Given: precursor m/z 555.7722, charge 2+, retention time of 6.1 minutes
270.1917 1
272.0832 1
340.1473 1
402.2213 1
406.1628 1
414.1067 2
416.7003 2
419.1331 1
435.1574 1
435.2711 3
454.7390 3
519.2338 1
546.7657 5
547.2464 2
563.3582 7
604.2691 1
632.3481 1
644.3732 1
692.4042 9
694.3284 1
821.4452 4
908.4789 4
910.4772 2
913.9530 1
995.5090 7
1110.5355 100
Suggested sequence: DSSEEKFLR - 0.99
Mods: none; Share of listed intensity explained: 89%; Bonds covered: 6 of 8; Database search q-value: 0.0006; Source protein: Statherin (STATH, P02808); Location: 20-28; Species: Homo sapiens
Annotated peaks: 435.2711: y3 | 563.3582: y4 | 692.4042: y5 | 821.4452: y6 | 908.4789: y7 | 454.7390: y7(2+) | 995.5090: y8 | 419.1331: b4 | 270.1917: y2-H2O | 402.2213: y6-H2O(2+) | 272.0832: b3-H2O | 546.7657: precursor-H2O(2+) | 1110.5355: precursor

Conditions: Digestion enzyme: trypsin. How were the spectra acquired? On timsTOF Pro, using CID.